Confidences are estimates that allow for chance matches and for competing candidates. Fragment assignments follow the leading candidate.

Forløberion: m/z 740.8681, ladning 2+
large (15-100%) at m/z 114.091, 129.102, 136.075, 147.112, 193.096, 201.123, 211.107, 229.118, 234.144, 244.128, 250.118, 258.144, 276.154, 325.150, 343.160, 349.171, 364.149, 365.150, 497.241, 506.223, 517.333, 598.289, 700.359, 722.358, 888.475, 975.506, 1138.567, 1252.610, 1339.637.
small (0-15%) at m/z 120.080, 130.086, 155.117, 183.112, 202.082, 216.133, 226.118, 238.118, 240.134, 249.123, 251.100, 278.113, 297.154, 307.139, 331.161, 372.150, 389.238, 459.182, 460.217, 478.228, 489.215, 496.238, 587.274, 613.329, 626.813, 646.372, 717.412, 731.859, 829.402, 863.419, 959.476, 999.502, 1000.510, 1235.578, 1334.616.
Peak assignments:
y1 +K 147.11
y2 +E 276.15
y3 +I 389.24
y4 +K 517.33
y5 +E 646.37
y6 +A 717.41
y8 +GN 888.48
y9 +S 975.51
y10 +Y 1138.57
y11 +N 1252.61
y11++ 626.81
y12 +S 1339.64
b2 +(+42.01)-VS 229.12
b3 +N 343.16
b4 +Y 506.22
b12 1334.62
y1-H2O 129.10
y1-NH3 130.09
y2-H2O 258.14
y11-NH3 1235.58
b2-H2O 211.11
b3-H2O 325.15
a1 114.09
a2 201.12
a4 478.23
precursor-H2O++ 731.86
int. SN 202.08
int. NY-CO 250.12
int. YS 251.10
int. NY 278.11
int. GNAE 372.15
imm. Y 136.08
Putative peptide: (+42.01)-VSNYSGNAEKIEK
Assignment confidence: very likely
Molecular formula: C63H101N17O24 | Calculated mass: 1479.7205 Da | Precursor error: +0.7 ppm | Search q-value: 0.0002 | Precursor neutral mass: 1479.722 Da | Order not fixed by the main ion series: G6-N7

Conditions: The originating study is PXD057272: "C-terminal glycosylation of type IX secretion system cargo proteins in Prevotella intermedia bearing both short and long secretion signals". The origin of the sample is Prevotella intermedia ATCC 25611 = DSM 20706. Sample conditions: strain: ATCC 25611; medium: brain-heart infusion and tryptic soy broth with hemin, vitamin K and cysteine; time: 24 h growth. The enzyme used for digestion was trypsin. Instrument | Orbitrap Fusion Lumos.